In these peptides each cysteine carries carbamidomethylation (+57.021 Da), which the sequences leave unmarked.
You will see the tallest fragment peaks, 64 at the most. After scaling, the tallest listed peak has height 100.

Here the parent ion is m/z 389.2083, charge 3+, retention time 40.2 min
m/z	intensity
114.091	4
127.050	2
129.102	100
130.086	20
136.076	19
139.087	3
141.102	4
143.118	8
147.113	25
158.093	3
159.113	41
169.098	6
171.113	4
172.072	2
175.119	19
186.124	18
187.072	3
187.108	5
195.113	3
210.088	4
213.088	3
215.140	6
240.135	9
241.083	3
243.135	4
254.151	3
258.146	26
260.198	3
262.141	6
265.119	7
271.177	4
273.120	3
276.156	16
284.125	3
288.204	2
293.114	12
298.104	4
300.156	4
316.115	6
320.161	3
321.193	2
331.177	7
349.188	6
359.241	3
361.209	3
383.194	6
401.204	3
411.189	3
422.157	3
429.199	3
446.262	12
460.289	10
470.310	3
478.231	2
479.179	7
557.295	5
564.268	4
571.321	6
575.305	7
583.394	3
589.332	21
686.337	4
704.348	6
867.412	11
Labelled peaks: 147.113: y1+ +K; 276.156: y2+ +E; 446.262: y4+ +GI; 575.305: y5+ +E; 704.348: y6+ +E; 867.412: y7+ +Y; 171.113: b2+ +LG; 129.102: y1-H2O+; 130.086: y1-NH3+; 258.146: y2-H2O+; 557.295: y5-H2O+; 686.337: y6-H2O+; 141.102: b3-H2O++; 143.118: a2+; 298.104: internal EEG-H2O; 300.156: internal EGI; 316.115: internal EEG; 349.188: internal GKY; 422.157: internal YEE; 429.199: internal EEGI; 478.231: internal GKYE; 479.179: internal YEEG; 136.076: Y immonium
Hits:
1. LGKYEEGIEK (confidence 0.70)
2. LGKYEEAVEK (confidence 0.25)
Precursor neutral mass: 1164.603 Da

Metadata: Organism of origin: Fusobacterium nucleatum subsp. nucleatum ATCC 23726. The study maps transcript 5' and 3' ends in Fusobacterium nucleatum and characterises FoxJ, a sigma E-dependent small RNA. Proteomics compared cells overexpressing FoxJ from a plasmid with empty-plasmid controls, by analysis of an excised SDS gel band and by label-free total proteome analysis. Sample conditions: strain: ATCC 23726; material: cells; genome: NZ_CP028109.1. The proteins were cleaved with trypsin. Fragmentation: HCD; instrument: Orbitrap Fusion.